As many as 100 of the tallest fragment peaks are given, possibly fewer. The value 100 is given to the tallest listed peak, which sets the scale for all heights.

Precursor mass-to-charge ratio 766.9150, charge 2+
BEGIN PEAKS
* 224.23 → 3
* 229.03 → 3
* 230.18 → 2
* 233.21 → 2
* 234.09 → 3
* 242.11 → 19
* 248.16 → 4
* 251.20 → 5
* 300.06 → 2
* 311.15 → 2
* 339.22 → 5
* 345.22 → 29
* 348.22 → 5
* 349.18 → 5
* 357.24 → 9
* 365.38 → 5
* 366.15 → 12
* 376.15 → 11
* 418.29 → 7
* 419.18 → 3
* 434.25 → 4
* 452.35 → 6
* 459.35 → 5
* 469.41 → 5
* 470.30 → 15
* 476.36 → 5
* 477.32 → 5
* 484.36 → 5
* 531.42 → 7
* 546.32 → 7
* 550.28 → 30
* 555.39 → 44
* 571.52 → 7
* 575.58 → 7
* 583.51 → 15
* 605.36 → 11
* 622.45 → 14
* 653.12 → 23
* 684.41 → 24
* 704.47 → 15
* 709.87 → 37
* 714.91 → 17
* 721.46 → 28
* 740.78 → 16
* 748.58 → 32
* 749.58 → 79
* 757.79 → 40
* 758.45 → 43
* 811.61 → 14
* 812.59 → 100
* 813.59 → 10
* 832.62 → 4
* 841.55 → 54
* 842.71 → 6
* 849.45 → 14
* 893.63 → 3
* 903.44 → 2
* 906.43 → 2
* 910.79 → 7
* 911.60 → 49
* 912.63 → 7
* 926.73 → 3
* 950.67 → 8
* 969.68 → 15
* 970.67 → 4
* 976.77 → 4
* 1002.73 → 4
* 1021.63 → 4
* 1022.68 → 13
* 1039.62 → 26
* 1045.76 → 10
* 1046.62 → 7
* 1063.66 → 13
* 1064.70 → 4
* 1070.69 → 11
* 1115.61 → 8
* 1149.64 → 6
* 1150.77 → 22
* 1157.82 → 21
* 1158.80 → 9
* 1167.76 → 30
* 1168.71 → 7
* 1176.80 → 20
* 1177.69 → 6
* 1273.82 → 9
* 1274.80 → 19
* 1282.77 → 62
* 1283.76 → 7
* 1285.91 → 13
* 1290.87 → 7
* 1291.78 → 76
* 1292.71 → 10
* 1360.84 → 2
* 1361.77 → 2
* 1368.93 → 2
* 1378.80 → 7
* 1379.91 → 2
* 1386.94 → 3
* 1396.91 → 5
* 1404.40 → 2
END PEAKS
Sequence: NK[+8.0142]DQQVGATILDSK[+8.0142]
Confidence: 99%
Modified residues: a heavy SILAC label on K2 and a heavy SILAC label on K14; Formula: C51[13C]12H109N15[15N]4O24; Calculated mass: 1531.8177 Da; Species: Staphylococcus aureus
Identified fragments: y8 = 812.59; b12 = 1291.78; y12 = 1282.77; y9 = 911.60; p-H2O 2+ = 757.79; y13 2+ = 709.87; y11 = 1167.76; b6 = 721.46; y10 = 1039.62; y6 = 684.41; y11-NH3 = 1150.77; b11 = 1176.80; y2 = 242.11; b12-NH3 = 1274.80; b6-NH3 = 704.47; y5 = 583.51; y4 = 470.30; b8 = 849.45; b5 = 622.45; y10-NH3 = 1022.68; b10 = 1063.66; b3 = 366.15; b5-NH3 = 605.36; b12 M+1 = 1292.71; y8 M+1 = 813.59; y3 = 357.24; b12-H2O = 1273.82; b9 = 950.67; y11 M+1 = 1168.71; b13 = 1378.80; y12 M+1 = 1283.76; y9 M+1 = 912.63; y11-H2O = 1149.64; b11 M+1 = 1177.69; y4-H2O = 452.35; b3-NH3 = 349.18; y3-H2O = 339.22; b4-H2O = 476.36; b3-H2O = 348.22; b2 = 251.20; y10-H2O = 1021.63; b10 M+1 = 1064.70; y9-H2O = 893.63; y2-H2O = 224.23; b13-NH3 = 1361.77; b13 M+1 = 1379.91; b13-H2O = 1360.84; b2-H2O = 233.21

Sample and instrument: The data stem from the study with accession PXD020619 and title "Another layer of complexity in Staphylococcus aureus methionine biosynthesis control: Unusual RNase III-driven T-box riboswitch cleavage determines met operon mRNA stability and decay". Sample: Staphylococcus aureus subsp. aureus str. Newman. Conditions of this sample: strain: Newman; material: cells; medium: chemically defined medium without methionine; treatment: methionine addition after methionine deprivation; dose: 10 mM methionine. Cleavage enzyme: trypsin. Fragment masses are of low resolution, good to about 0.5 m/z.